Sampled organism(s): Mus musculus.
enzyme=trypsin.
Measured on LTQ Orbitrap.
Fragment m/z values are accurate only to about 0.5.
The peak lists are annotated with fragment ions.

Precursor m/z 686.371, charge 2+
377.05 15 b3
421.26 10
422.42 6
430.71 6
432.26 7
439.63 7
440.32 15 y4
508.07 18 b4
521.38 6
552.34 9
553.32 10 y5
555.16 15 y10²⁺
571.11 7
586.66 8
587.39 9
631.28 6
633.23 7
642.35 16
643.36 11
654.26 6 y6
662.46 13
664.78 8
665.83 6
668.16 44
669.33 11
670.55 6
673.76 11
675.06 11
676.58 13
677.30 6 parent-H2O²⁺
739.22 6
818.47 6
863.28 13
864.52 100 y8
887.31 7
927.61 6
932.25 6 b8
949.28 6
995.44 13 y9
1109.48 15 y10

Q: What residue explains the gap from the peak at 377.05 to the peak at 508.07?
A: Gap of 131.02 observed, consistent with residue mass 131.04 for methionine (M).

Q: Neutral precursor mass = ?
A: 1370.727 Da, found by subtracting 1.00728 from the m/z and multiplying the difference by 2.

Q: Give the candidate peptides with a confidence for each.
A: DFNMPLTISSLK[+6.0201]
ID confidence: confident, 99%

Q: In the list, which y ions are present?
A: y4, y5, y6, y8, y9 and y10.

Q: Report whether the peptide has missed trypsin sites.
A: No missed cleavages.

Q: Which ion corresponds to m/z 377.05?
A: m/z 377.05, ion b3, the first 3 residues (DFN), charge 1+.

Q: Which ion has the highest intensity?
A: The identity of the m/z 864.52 peak is y8: the last 8 residues (PLTISSLK), charge 1+.